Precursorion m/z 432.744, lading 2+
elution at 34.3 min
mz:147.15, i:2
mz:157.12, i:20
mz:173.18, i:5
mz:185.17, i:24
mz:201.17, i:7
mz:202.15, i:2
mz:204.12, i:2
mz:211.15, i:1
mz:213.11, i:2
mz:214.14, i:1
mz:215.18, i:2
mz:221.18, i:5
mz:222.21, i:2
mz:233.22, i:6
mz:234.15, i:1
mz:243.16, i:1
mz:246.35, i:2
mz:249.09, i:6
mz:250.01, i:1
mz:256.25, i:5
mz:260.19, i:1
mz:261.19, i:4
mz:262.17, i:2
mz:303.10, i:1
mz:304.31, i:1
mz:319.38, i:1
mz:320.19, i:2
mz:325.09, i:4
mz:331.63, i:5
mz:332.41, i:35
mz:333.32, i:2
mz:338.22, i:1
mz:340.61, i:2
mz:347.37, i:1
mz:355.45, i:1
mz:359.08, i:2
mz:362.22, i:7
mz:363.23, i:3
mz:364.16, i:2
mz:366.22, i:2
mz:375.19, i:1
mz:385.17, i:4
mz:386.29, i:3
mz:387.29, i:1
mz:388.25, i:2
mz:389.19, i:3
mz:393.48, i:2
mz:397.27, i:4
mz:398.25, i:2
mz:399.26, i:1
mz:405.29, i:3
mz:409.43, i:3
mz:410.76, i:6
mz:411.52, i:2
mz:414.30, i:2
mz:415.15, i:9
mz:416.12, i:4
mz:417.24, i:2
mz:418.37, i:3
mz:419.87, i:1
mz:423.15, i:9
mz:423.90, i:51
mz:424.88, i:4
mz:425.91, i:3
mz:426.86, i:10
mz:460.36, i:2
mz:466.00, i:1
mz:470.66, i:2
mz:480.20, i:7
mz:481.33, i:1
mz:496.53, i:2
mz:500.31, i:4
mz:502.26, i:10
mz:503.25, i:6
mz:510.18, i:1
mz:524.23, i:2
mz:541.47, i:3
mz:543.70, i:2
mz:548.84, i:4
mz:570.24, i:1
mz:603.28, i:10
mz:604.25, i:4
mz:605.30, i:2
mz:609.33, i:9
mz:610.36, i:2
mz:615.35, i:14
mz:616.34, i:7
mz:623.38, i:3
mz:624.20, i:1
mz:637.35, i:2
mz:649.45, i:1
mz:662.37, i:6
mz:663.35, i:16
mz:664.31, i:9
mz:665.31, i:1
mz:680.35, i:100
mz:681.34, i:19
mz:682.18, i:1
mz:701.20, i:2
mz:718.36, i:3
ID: ALAEGYLK
Estimated probability: 0.99
Modifications: none
Molecular formula: C40H65N9O12
Theoretical neutral mass: 863.4753 Da
Intensity explained: 50%
Bonds covered: 5 of 7
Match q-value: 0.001
Protein's organism: Mus musculus
Neutral mass: 863.473 Da
Stretches of unproven order: A1-L2, Y6-L7
Fragment assignments: 147.15: y1 +K, 423.15: y3 +YL, 480.20: y4 +G, 609.33: y5 +E, 680.35: y6 +A, 185.17: b2 +AL, 256.25: b3 +A, 385.17: b4 +E, 718.36: b7 +GYL, 405.29: y3-H2O, 662.37: y6-H2O, 663.35: y6-NH3, 157.12: a2, 423.90: parent-H2O²⁺, 481.33: y4 13C, 610.36: y5 13C, 664.31: y6-NH3 13C, 681.34: y6 13C

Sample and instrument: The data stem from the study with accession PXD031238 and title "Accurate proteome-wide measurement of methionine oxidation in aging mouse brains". Species: Mus musculus. The sample: strain: C57BL/6; material: brain cortex. Protein digestion was performed with trypsin. Note that the data were acquired on Orbitrap Fusion Lumos with CID fragmentation. Low-resolution MS/MS; allow 0.5 m/z on fragment masses.